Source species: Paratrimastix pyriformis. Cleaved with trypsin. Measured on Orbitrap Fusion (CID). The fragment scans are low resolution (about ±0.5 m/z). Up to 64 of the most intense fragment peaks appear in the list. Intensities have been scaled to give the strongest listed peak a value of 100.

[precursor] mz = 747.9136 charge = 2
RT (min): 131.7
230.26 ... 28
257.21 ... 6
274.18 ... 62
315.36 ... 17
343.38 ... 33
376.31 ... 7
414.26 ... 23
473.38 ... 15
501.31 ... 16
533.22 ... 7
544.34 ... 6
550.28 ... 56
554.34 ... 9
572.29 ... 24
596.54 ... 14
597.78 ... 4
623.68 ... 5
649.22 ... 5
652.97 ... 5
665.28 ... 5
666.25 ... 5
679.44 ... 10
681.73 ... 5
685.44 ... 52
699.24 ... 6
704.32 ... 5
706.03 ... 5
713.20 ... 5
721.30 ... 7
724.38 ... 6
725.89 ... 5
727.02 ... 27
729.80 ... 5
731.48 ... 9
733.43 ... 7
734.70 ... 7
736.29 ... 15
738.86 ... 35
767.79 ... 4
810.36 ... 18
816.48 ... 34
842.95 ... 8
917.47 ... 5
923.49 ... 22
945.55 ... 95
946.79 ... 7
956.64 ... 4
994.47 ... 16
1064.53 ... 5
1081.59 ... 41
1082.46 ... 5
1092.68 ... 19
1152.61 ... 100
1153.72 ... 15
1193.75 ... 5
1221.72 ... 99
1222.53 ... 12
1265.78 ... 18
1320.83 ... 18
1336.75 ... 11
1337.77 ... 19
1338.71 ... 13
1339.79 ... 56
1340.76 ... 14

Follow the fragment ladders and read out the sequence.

In neutral form, the 2+ precursor at m/z 747.9136 has a mass of 1493.813 Da.

y ladder as read from the C-terminus, with water plus a proton (19.018) as the base:
y2 274.18: +255.16 = a gap consistent with R + V
y4 550.28: +276.10 = a gap consistent with E + F, or E + M(+15.99), or L/I + Y
y5 679.44: +129.16 = E
y6 810.36: +130.92 = M
y7 923.49: +113.13 = L/I
y8 994.47: +70.98 = A
y9 1081.59: +87.12 = S
y10 1152.61: +71.02 = A
Remaining mass between the last y ion and MH+: 342.21 = L/I with the terminal +229.16

Reading from the N-terminal end, the b series starts at a proton (1.007):
b1 343.38: +342.37 = L/I with the terminal +229.16
b2 414.26: +70.88 = A
b3 501.31: +87.05 = S
b4 572.29: +70.98 = A
b5 685.44: +113.15 = L/I
b6 816.48: +131.04 = M
b7 945.55: +129.07 = E
b8 1092.68: +147.13 = F
b9 1221.72: +129.04 = E
b10 1320.83: +99.11 = V
Between the last b ion and the whole peptide (MH+ - H2O): 155.98 = R

Assigned peptide (tmt)-IASALMEFEVR, theoretical mass 1493.811 Da. The mass differences alone cannot distinguish L from I.

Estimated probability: 99%
Matched peaks: 1152.61 [y10] | 1221.72 [b9] | 945.55 [b7] | 274.18 [y2] | 550.28 [y4] | 685.44 [b5] | 1081.59 [y9] | 738.86 [p-H2O++] | 816.48 [b6] | 343.38 [b1] | 572.29 [b4] | 414.26 [b2] | 923.49 [y7] | 1092.68 [b8] | 810.36 [y6] | 1320.83 [b10] | 315.36 [a1] | 501.31 [b3] | 994.47 [y8] | 1153.72 [y10 isotope] | 473.38 [a3] | 1222.53 [b9 isotope] | 679.44 [y5] | 554.34 [b4-H2O] | 533.22 [y4-NH3] | 544.34 [a4] | 257.21 [y2-NH3] | 1082.46 [y9 isotope] | 917.47 [a7]